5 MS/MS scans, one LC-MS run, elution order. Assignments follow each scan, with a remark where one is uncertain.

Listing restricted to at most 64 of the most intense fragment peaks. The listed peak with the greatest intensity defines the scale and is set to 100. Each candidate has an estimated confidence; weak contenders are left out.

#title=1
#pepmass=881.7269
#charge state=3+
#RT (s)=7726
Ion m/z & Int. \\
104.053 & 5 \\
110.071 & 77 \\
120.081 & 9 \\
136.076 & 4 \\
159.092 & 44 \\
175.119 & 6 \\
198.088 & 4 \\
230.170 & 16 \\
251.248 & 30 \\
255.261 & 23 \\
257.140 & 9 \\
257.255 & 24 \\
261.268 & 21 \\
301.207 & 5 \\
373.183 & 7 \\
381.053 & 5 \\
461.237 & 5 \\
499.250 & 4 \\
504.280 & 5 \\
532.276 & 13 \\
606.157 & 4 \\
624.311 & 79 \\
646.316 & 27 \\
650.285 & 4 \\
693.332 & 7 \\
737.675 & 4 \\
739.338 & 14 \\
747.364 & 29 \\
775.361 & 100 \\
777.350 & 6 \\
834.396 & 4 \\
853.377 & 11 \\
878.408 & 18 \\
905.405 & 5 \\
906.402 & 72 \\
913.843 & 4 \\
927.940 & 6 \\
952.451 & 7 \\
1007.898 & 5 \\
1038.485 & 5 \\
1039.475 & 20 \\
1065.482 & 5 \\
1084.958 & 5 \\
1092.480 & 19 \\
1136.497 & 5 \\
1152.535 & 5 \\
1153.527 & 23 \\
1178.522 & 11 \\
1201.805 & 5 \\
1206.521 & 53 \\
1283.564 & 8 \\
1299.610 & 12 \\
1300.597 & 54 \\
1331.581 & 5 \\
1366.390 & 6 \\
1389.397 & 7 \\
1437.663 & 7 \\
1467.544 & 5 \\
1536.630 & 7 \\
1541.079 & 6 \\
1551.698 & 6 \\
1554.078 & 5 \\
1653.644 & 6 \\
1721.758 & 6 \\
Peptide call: [+229.1629]-AC[+57.0215]ANEMWNHFNSVNN[+0.9840]SFNTR [firm, 99%]
Theoretical neutral mass: 2642.1593 Da | Precursor error: -0.2 ppm | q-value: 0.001
Fragment matches:
imm M	104.053
imm H	110.071
imm F	120.081
imm W	159.092
y1	175.119
tag ion	230.170
b1	301.207
y3-NH3	373.183
b2	461.237
a3	504.280
b3	532.276
y5	624.311
b4	646.316
y6	739.338
a5	747.364
b5	775.361
y7	853.377
a6	878.408
b6	906.402
y8	952.451
y9	1039.475
b7	1092.480
y10-NH3	1136.497
y10	1153.527
a8	1178.522
b8	1206.521
y11-NH3	1283.564
y11	1300.597
y12	1437.663
y13	1551.698

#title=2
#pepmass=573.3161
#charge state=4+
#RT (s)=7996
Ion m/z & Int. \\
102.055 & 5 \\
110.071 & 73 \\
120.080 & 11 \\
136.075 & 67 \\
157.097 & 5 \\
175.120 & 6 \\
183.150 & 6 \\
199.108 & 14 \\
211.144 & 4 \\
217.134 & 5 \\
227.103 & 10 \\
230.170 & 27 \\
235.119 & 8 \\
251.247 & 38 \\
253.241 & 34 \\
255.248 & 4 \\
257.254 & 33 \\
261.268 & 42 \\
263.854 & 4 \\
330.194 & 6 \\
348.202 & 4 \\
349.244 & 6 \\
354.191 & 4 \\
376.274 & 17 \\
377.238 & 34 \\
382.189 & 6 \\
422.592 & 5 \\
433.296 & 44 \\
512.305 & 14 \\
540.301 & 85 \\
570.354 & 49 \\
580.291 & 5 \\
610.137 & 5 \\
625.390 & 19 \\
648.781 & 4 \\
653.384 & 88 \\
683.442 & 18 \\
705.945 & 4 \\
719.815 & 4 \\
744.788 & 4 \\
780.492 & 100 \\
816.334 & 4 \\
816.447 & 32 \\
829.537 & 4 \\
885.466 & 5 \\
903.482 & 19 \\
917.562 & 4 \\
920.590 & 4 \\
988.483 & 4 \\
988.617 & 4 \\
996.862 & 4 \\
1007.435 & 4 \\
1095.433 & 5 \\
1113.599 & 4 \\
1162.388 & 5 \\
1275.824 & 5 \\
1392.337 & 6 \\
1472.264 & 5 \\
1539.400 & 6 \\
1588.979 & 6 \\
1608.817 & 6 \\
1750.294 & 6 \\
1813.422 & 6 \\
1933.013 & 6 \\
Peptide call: [+229.1629]-FYLYSPEPFHPIHGK[+229.1629] [firm, 99%]
Theoretical neutral mass: 2289.2352 Da | Precursor error: +0.0 ppm | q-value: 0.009
Fragment matches:
imm E	102.055
imm H	110.071
imm F	120.080
imm Y	136.075
PI-CO internal	183.150
PE-CO internal	199.108
PI internal	211.144
PE internal	227.103
tag ion	230.170
HP internal	235.119
HPI internal	348.202
a1	349.244
y1	376.274
b1	377.238
PFH internal	382.189
y2	433.296
a2	512.305
b2	540.301
y3	570.354
a3	625.390
b3	653.384
y4	683.442
y5	780.492
b4	816.447
b5-H2O	885.466
b5	903.482

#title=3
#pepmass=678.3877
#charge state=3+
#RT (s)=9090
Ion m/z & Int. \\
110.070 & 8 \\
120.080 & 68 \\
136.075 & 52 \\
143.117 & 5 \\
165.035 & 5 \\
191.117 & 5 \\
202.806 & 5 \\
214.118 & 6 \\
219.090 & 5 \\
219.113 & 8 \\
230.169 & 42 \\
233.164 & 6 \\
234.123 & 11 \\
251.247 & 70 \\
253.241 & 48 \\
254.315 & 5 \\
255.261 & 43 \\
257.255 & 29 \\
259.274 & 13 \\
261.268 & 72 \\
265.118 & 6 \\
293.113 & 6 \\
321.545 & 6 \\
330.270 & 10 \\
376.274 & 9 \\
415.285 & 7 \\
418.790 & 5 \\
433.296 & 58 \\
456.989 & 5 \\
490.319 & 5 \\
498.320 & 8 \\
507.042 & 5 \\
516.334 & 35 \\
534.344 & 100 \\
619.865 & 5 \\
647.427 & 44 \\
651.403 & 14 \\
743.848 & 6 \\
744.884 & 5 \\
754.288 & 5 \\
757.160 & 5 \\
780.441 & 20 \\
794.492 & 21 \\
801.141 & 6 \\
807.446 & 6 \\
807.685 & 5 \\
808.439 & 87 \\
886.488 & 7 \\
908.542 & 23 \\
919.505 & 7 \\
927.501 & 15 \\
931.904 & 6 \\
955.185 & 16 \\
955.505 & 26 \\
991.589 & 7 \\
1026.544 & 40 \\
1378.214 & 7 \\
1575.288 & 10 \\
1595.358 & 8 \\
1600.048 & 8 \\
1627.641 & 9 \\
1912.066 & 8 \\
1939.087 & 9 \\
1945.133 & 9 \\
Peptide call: K[+229.1629]GTYEFAVNFITGK[+229.1629] [firm, 99%]
Theoretical neutral mass: 2032.1399 Da | Precursor error: +0.7 ppm | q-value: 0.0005
Fragment matches:
imm F	120.080
imm Y	136.075
FA-CO internal	191.117
VN internal	214.118
FA internal	219.113
tag ion	230.169
TY internal	265.118
YE internal	293.113
a1	330.270
y1	376.274
b2	415.285
y2	433.296
b3-H2O	498.320
b3	516.334
y3	534.344
y4	647.427
a5	780.441
y5	794.492
b5	808.439
y6	908.542
b6	955.505
b7	1026.544

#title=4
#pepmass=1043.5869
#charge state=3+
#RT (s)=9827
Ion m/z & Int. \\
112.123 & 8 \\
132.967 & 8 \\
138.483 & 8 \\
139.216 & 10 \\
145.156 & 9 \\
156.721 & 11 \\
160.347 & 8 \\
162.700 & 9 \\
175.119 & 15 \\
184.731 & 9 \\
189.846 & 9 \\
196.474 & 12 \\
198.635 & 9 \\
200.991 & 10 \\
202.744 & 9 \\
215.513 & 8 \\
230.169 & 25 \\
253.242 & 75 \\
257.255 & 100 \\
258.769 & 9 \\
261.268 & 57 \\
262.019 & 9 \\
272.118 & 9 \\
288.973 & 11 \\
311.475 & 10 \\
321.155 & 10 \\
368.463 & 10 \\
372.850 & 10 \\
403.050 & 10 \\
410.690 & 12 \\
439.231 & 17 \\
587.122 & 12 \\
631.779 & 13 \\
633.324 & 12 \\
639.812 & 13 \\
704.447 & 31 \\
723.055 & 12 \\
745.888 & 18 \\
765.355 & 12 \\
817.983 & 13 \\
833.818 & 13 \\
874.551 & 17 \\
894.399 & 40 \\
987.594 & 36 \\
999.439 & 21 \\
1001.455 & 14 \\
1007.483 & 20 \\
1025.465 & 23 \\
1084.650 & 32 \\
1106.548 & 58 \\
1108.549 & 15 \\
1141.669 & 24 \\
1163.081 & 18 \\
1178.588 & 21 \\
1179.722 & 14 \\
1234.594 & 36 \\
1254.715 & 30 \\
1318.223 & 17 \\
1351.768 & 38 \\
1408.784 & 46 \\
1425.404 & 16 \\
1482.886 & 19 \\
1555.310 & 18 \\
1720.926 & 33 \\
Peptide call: unassigned

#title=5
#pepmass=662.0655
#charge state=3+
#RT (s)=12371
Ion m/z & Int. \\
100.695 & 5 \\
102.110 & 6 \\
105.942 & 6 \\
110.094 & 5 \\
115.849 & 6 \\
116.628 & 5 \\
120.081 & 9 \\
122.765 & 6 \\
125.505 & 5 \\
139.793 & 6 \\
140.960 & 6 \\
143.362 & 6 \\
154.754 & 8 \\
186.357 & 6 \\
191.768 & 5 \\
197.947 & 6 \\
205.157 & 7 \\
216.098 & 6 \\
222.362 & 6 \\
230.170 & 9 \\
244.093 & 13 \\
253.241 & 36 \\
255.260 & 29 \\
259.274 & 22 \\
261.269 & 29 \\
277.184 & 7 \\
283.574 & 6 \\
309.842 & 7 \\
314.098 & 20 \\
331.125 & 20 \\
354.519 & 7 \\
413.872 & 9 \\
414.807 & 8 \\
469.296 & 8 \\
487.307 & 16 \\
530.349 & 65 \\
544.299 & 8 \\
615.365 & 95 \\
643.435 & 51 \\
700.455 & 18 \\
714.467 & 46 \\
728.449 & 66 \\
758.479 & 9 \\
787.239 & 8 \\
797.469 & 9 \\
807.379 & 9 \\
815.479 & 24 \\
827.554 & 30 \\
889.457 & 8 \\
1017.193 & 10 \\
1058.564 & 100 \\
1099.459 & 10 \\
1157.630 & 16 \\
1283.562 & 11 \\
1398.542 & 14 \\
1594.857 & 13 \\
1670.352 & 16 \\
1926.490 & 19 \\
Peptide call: [+229.1629]-GLSQISQDVLALAT[-18.0106]K[+229.1629] [good, 90%]
Theoretical neutral mass: 1983.1770 Da | Precursor error: -1.2 ppm | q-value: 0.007
Fragment matches:
SQ internal	216.098
tag ion	230.170
QD internal	244.093
SQD internal	331.125
b3-H2O	469.296
b3	487.307
y3	530.349
b4	615.365
y4	643.435
a5	700.455
y5	714.467
b5	728.449
b6-H2O	797.469
b6	815.479
y6	827.554
b8	1058.564
b9	1157.630

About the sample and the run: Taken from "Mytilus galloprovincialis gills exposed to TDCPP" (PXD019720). The sample was sourced from Mytilus galloprovincialis. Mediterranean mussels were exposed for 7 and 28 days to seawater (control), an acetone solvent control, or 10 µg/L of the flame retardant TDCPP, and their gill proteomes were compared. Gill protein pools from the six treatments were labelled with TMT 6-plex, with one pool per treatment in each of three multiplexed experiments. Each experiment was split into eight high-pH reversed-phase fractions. Sample details: run type: fraction series; material: gills; mixed conditions: control, solvent control (acetone) and TDCPP 10 µg/L at 7 and 28 days; extract: high pH reversed-phase peptide fraction; fraction: fraction 7. Proteolysis was carried out with trypsin. Run on LTQ Orbitrap Elite.